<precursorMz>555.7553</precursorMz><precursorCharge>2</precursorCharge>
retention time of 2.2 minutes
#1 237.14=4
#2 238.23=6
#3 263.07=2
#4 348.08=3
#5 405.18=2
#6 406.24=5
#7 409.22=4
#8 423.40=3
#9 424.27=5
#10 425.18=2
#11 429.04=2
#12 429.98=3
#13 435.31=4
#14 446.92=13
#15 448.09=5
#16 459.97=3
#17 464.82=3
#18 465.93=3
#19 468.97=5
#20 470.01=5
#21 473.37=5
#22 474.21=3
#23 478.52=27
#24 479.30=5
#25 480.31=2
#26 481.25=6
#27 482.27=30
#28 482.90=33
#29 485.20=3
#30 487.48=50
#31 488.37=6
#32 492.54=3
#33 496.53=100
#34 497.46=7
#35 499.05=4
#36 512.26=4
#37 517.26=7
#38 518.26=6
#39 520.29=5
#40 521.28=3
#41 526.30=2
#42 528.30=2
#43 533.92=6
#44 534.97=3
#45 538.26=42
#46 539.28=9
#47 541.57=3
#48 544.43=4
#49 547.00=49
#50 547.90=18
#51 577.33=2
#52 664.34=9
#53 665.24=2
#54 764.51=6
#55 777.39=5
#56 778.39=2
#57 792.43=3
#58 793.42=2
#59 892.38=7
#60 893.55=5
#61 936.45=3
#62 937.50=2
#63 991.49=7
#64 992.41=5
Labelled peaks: y5 at 577.33, y6 at 664.34, y7 at 792.43, y9 at 936.45, b8 at 777.39, b9 at 892.38, b9 2+ at 446.92, b10 at 991.49, b10 2+ at 496.53, b6-NH3 at 517.26, precursor-H2O 2+ at 547.00, y6 13C at 665.24, b8 13C at 778.39, b9 13C at 893.55, y9 13C at 937.50, b10 13C at 992.41
Matches:
  SSGSQSSRDVT 0.99
Mods: none; Elemental formula: C41H71N15O21; Calculated monoisotopic mass: 1109.4949 Da; Precursor mass error: +1.0 ppm; Share of listed intensity explained: 38%; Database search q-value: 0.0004; Protein match: Keratin, type I cytoskeletal 14 (KRT14, P02533); Organism: Homo sapiens; Neutral mass: 1109.496 Da; Peptide ends: one end was not made by the enzyme; Residues the ladder does not order: G3-S4, S7-R8

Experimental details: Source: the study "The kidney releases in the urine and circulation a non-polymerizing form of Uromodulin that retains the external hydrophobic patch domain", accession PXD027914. The sample under study is from Homo sapiens. Sample details: method: Orbitrap Fusion Lumos, chymotrypsin digest, CID. Proteins were proteolysed with chymotrypsin. Fragment ions were generated by CID. MS2 resolution: low (0.5 m/z tolerance).